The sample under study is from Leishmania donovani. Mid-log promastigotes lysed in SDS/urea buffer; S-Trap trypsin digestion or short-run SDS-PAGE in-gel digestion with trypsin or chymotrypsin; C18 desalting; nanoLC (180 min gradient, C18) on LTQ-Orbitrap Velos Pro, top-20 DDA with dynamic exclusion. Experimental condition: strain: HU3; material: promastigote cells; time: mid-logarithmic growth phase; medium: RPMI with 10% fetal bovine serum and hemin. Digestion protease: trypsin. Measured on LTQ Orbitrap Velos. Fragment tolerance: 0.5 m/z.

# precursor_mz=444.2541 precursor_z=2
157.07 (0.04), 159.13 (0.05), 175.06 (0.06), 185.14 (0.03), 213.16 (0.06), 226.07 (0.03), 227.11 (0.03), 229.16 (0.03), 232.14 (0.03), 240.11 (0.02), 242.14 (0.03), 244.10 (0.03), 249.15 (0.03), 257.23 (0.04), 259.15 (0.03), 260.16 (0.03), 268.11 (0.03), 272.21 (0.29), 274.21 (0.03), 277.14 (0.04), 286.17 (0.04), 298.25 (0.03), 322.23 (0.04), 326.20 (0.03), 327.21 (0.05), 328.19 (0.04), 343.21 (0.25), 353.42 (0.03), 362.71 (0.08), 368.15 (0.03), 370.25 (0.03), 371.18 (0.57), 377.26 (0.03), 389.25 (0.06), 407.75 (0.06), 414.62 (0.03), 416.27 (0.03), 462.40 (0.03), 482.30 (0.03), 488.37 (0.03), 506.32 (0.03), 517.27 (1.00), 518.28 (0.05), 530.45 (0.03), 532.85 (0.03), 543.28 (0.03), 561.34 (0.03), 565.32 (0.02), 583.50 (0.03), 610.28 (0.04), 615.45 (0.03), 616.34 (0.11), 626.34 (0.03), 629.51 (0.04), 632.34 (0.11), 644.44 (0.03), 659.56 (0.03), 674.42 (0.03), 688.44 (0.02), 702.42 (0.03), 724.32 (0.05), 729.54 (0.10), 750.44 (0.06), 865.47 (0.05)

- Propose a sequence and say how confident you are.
  SALVPSASR (99%)

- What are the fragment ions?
  y_1-H2O = 157.07, b_2 = 159.13, y_1 = 175.06, b_3 = 272.21, a_4 = 343.21, b_4 = 371.18, y_5 = 517.27, y_5 isotope = 518.28, y_6 = 616.34, b_7 = 626.34, y_7 = 729.54

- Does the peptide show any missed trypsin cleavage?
  None present.

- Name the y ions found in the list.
  y1, y5, y6 and y7.

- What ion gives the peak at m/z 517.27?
  The peak at m/z 517.27 is y_5: the last 5 residues (PSASR), charge 1+.

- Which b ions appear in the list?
  b2, b3, b4 and b7.